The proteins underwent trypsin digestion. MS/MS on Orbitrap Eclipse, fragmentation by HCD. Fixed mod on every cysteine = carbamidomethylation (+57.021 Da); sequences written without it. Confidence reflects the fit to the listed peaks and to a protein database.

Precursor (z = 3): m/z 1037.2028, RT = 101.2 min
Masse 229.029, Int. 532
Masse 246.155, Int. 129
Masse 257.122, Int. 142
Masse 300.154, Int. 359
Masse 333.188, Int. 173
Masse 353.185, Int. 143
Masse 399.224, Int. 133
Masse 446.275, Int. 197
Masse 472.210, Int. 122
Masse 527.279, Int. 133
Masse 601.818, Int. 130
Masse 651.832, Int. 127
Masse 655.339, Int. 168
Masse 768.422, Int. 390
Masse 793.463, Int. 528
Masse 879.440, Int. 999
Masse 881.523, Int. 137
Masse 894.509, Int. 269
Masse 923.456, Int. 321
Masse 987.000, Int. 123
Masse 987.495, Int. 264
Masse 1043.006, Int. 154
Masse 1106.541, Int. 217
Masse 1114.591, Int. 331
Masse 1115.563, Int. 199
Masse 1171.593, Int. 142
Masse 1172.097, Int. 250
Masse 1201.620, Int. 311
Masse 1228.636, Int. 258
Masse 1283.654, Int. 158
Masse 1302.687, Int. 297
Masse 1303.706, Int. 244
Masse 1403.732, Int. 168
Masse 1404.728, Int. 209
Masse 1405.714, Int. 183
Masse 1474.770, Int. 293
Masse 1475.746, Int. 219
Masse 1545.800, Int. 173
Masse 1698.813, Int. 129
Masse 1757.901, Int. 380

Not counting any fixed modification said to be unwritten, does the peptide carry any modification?
Yes, record deamidation on N15.

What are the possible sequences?
ADIVQQLLQQGASPN(deam)AATTSGYTPLHLSAR - 0.95

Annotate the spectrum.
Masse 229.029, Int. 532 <?>
Masse 246.155, Int. 129 <y(2)>
Masse 257.122, Int. 142 <QQ internal>
Masse 300.154, Int. 359 <b(3)>
Masse 333.188, Int. 173 <y(3)>
Masse 353.185, Int. 143 <?>
Masse 399.224, Int. 133 <b(4)>
Masse 446.275, Int. 197 <y(4)>
Masse 472.210, Int. 122 <?>
Masse 527.279, Int. 133 <b(5)>
Masse 601.818, Int. 130 <?>
Masse 651.832, Int. 127 <y(12)^2+>
Masse 655.339, Int. 168 <b(6)>
Masse 768.422, Int. 390 <b(7)>
Masse 793.463, Int. 528 <y(7)>
Masse 879.440, Int. 999 <y(17)^2+>
Masse 881.523, Int. 137 <b(8)>
Masse 894.509, Int. 269 <y(8)>
Masse 923.456, Int. 321 <?>
Masse 987.000, Int. 123 <y(20)^2+>
Masse 987.495, Int. 264 <y(20)^2+ M+1>
Masse 1043.006, Int. 154 <?>
Masse 1106.541, Int. 217 <y(22)-NH3^2+>
Masse 1114.591, Int. 331 <y(10)>
Masse 1115.563, Int. 199 <?>
Masse 1171.593, Int. 142 <y(23)^2+>
Masse 1172.097, Int. 250 <y(23)^2+ M+1>
Masse 1201.620, Int. 311 <y(11)>
Masse 1228.636, Int. 258 <?>
Masse 1283.654, Int. 158 <y(25)-NH3^2+>
Masse 1302.687, Int. 297 <y(12)>
Masse 1303.706, Int. 244 <?>
Masse 1403.732, Int. 168 <y(13)>
Masse 1404.728, Int. 209 <y(13) M+1>
Masse 1405.714, Int. 183 <y(27)^2+>
Masse 1474.770, Int. 293 <y(14)>
Masse 1475.746, Int. 219 <?>
Masse 1545.800, Int. 173 <y(15)>
Masse 1698.813, Int. 129 <?>
Masse 1757.901, Int. 380 <y(17)>

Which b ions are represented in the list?
b3, b4, b5, b6, b7 and b8.

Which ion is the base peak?
m/z 879.440 represents y(17)^2+, namely the last 17 residues (PNAATTSGYTPLHLSAR), charge 2+.

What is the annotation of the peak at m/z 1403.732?
Peak at m/z 1403.732, assigned y(13): the last 13 residues (TTSGYTPLHLSAR), charge 1+.